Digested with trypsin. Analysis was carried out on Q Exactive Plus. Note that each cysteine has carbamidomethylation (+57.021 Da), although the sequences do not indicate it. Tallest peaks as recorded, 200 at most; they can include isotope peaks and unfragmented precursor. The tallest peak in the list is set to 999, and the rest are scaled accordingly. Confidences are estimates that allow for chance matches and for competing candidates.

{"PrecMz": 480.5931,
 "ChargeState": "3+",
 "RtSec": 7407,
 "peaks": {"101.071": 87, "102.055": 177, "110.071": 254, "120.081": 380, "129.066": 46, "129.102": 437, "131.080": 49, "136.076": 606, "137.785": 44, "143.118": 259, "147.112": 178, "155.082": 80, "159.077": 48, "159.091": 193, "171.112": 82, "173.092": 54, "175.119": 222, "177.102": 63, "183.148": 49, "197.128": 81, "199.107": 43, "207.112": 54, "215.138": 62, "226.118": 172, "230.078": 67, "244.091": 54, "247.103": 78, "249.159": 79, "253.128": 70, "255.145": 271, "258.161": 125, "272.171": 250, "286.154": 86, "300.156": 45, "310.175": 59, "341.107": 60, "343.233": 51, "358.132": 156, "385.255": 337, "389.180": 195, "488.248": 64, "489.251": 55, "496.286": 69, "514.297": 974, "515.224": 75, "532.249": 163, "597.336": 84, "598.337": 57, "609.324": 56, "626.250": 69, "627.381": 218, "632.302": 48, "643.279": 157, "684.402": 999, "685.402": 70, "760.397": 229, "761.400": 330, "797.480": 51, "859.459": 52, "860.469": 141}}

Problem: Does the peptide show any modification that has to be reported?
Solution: The answer is no.

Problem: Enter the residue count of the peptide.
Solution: Residues: 12.

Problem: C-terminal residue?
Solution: Residue: arginine (R).

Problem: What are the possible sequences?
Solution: WVNDQLGIELPR (0.99)

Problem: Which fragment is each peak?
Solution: 684.40: y6, 514.30: y4, 385.26: y3, 255.15: y2-NH3, 143.12: LG-CO internal, 272.17: y2, 175.12: y1, 627.38: y5, 159.09: W immonium, 102.06: E immonium, 643.28: b5, 358.13: NDQ internal, 258.16: a2, 101.07: Q immonium, 286.15: b2, 171.11: LG internal, 515.22: b4, 685.40: y6 iso1, 626.25: b5-NH3, 496.29: y4-H2O, 230.08: ND internal, 244.09: DQ internal, 797.48: y7, 300.16: GIE internal